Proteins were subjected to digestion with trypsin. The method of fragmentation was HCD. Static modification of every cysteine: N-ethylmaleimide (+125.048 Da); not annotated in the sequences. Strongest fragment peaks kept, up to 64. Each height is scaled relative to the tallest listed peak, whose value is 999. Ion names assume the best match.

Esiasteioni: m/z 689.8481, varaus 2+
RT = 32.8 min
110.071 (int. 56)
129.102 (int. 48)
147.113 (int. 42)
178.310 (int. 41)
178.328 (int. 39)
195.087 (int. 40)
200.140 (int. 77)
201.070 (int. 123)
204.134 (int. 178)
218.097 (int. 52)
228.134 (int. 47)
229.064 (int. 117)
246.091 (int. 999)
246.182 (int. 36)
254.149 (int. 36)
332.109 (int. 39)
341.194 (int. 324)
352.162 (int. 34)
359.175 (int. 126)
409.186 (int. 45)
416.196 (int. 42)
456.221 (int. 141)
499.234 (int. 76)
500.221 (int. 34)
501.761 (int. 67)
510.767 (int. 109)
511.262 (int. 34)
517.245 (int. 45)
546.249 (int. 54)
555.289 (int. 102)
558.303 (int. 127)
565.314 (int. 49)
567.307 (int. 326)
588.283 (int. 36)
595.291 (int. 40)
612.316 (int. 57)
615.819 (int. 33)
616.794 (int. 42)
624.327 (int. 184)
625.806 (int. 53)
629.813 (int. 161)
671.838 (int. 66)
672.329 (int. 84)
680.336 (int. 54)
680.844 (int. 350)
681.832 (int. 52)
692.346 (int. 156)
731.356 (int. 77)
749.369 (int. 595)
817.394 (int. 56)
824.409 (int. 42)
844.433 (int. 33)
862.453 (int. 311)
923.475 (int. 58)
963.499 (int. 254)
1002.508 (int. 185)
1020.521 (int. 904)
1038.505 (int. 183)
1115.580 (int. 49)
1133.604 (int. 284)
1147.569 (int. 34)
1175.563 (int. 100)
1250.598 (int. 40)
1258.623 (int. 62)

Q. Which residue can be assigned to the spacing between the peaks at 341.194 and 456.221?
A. Gap: 115.027 | Match: aspartate (D) | Residue mass: 115.027

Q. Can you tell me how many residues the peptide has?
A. 13 residues.

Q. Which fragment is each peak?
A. {"147.113": "y1 +K", "204.134": "y2 +G", "341.194": "y3 +H", "456.221": "y4 +D", "555.289": "y5 +V", "692.346": "y6 +H", "749.369": "y7 +G", "862.453": "y8 +I", "963.499": "y9 +T", "1020.521": "y10 +G", "510.767": "y10++", "1133.604": "y11 +I", "567.307": "y11++", "624.327": "y12++ +N", "246.091": "b2 +MN", "359.175": "b3 +I", "416.196": "b4 +G", "517.245": "b5 +T", "824.409": "b8 +IGH", "923.475": "b9 +V", "1038.505": "b10 +D", "1175.563": "b11 +H", "588.283": "b11++", "616.794": "b12++ +G", "129.102": "y1-H2O", "731.356": "y7-H2O", "1002.508": "y10-H2O", "501.761": "y10-H2O++", "558.303": "y11-H2O++", "615.819": "y12-NH3++", "229.064": "b2-NH3", "499.234": "b5-H2O", "500.221": "b5-NH3", "612.316": "b6-H2O", "218.097": "a2", "1147.569": "a11", "680.844": "prec-H2O++", "195.087": "internal-GH", "200.140": "internal-NI-CO", "228.134": "internal-NI", "352.162": "internal-HVD", "409.186": "internal-GHVD", "110.071": "imm H"}

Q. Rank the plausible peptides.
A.
  MNIGTIGHVDHGK (prob. 99%)